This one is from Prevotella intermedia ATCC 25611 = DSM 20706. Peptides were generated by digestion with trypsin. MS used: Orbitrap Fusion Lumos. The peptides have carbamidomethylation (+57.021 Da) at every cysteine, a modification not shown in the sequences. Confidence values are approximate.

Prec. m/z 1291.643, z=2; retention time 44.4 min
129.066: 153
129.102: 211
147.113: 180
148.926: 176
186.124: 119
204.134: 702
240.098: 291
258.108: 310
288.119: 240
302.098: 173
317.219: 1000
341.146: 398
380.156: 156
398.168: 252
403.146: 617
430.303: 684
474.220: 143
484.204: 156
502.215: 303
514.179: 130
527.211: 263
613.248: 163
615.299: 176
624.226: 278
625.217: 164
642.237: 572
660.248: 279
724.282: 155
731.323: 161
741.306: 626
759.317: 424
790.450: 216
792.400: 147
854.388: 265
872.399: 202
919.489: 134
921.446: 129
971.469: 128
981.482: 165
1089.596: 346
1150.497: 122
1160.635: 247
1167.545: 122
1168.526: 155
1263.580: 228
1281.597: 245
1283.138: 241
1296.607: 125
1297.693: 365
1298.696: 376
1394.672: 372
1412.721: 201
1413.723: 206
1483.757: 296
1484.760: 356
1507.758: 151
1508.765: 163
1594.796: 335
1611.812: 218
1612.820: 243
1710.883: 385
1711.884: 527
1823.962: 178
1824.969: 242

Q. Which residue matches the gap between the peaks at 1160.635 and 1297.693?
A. Here the gap is 137.058, a match for histidine (H) with its residue mass of 137.059.

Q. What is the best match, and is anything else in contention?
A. EQTGEDVIVQADHAGLECSIILGK
Match probability: 99%
Runners-up: -

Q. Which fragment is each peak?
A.
129.066: internal-AG
129.102: y1-H2O
147.113: y1
186.124: y2-H2O
204.134: y2
240.098: b2-H2O
258.108: b2
288.119: internal-TGE
302.098: internal-GED
317.219: y3
341.146: b3-H2O
398.168: b4-H2O
403.146: internal-TGED
430.303: y4
527.211: b5-H2O
642.237: b6-H2O
660.248: b6
731.323: a7
741.306: b7-H2O
759.317: b7
790.450: y7
854.388: b8-H2O
872.399: b8
919.489: y8
971.469: b9
1089.596: y10
1160.635: y11
1283.138: precursor-NH3^2
1297.693: y12
1298.696: y12 13C
1412.721: y13
1413.723: y13 13C
1483.757: y14
1484.760: y14 13C
1594.796: y15-NH3
1611.812: y15
1612.820: y15 13C
1710.883: y16
1711.884: y16 13C
1823.962: y17
1824.969: y17 13C

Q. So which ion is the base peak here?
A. m/z 317.219 represents y3, namely the last 3 residues (LGK), charge 1+.